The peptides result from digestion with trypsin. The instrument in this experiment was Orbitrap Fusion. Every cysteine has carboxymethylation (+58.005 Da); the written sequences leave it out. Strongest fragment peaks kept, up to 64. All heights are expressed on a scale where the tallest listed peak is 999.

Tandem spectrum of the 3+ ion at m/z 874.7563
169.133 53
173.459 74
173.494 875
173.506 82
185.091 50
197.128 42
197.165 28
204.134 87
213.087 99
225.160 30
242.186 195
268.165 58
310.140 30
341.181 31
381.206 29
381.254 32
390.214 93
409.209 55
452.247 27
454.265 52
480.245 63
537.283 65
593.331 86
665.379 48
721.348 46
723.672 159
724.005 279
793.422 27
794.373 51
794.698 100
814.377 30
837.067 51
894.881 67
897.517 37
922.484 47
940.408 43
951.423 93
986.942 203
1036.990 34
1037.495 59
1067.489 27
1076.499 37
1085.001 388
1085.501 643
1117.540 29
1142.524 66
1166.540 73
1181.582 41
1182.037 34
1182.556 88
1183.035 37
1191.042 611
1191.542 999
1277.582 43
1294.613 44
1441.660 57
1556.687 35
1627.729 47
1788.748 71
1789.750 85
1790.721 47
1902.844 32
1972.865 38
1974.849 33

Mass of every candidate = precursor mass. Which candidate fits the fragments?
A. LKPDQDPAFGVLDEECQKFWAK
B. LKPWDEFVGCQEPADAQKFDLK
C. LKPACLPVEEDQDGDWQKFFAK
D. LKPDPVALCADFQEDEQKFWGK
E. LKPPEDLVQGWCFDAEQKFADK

Option: D; peptide: LKPDPVALCADFQEDEQKFWGK. b and y ions matched to peaks: 5 for A, 7 for B, 3 for C, 25 for D and 4 for E.

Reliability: 99%
Ions assigned: 1191.542 (y20²⁺+i), 1085.501 (y18²⁺+i), 1191.042 (y20²⁺), 1085.001 (y18²⁺), 986.942 (y16²⁺), 242.186 (b2), 390.214 (y3), 951.423 (y15²⁺), 204.134 (y2), 593.331 (PDPVAL internal), 1789.750 (y14+i), 1166.540 (y9), 1788.748 (y14), 894.881 (y14²⁺), 1142.524 (y19²⁺), 537.283 (y4), 480.245 (PDPVA internal), 1037.495 (y8), 268.165 (PVA internal), 1441.660 (y11), 409.209 (PDPV internal), 454.265 (b4), 837.067 (y21³⁺), 665.379 (y5), 1627.729 (y13), 922.484 (y7), 721.348 (y11²⁺), 1294.613 (y10), 1277.582 (y10-NH3), 1181.582 (b11), 1972.865 (y16), 1076.499 (y18-NH3²⁺), 1556.687 (y12), 1182.037 (y20-H2O²⁺), 341.181 (KPD internal), 814.377 (y13²⁺), 310.140 (PDP internal), 225.160 (b2-NH3), 793.422 (y6)